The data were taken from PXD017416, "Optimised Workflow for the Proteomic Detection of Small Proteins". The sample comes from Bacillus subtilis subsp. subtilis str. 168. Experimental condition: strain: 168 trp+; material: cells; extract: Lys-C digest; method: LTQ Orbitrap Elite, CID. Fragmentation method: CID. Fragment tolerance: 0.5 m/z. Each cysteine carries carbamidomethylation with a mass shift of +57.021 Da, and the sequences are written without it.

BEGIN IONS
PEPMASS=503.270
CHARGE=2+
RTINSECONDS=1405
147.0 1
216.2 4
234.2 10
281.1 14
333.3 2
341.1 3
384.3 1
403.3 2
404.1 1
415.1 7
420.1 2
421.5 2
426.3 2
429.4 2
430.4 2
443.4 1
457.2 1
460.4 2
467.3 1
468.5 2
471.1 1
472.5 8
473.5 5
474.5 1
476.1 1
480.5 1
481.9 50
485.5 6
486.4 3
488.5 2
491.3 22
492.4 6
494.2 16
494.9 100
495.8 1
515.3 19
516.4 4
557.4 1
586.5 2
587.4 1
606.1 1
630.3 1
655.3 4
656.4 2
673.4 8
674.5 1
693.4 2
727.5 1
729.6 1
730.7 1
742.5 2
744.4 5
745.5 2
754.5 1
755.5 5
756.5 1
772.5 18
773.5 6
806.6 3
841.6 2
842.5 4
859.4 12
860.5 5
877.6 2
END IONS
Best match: (+43.01)-RLSDASVSK
Certainty: 0.90
Other possibilities: none
Modified residues: carbamylation on the N-terminus; Chemical formula: C40H72N14O16; Matched intensity: 38%; Cleavages seen: 6 of 8; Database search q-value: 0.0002; From protein: Small ribosomal subunit protein uS3 (rpsC, P21465); Position in protein: 45-53; Protein's organism: Bacillus subtilis; Observed mass: 1004.525 Da
Peak labels: 216.2: y_2-H2O, 234.2: y_2, 491.3: y_5, 492.4: y_5 13C, 494.2: prec-H2O 2+, 515.3: b_4, 516.4: b_4 13C, 586.5: b_5, 587.4: b_5 13C, 655.3: b_6-H2O, 673.4: b_6, 674.5: b_6 13C, 744.4: a_7, 755.5: b_7-NH3, 756.5: b_7-NH3 13C, 772.5: b_7, 773.5: b_7 13C, 806.6: y_8, 842.5: b_8-NH3, 859.4: b_8, 860.5: b_8 13C